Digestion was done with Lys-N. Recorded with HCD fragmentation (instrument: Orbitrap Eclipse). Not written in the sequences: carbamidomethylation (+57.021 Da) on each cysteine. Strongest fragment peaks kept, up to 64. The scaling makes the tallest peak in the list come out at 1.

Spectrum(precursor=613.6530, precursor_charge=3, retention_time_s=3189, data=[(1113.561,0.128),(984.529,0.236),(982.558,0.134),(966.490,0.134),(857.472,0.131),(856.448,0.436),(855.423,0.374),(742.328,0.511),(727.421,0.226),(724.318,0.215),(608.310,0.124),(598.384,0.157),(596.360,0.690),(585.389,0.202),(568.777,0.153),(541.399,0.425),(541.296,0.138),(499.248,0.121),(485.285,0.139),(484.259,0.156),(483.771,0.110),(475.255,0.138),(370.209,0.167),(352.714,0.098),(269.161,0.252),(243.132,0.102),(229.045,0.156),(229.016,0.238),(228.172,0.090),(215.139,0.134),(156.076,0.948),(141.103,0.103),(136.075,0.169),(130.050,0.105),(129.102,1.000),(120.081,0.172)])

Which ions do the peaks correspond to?
y(1) (156.076); internal TL (215.139); b(2) (228.172); internal EL (243.132); y(2) (269.161); y(3) (370.209); b(8)-H2O^2 (483.771); b(8)-NH3^2 (484.259); y(4) (499.248); b(5) (598.384); y(6)-H2O (724.318); b(6) (727.421); y(6) (742.328); y(7) (855.423); b(8) (984.529)

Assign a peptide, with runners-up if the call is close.
KVKELEEQLENETLH
Probability: 99%

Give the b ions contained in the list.
b2, b5, b6 and b8.

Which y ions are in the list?
y1, y2, y3, y4, y6 and y7.

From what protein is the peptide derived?
Shootin-1 (SHTN1, A0MZ66), residues 286 to 300.

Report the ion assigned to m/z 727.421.
m/z 727.421 represents b(6), namely the first 6 residues (KVKELE), charge 1+.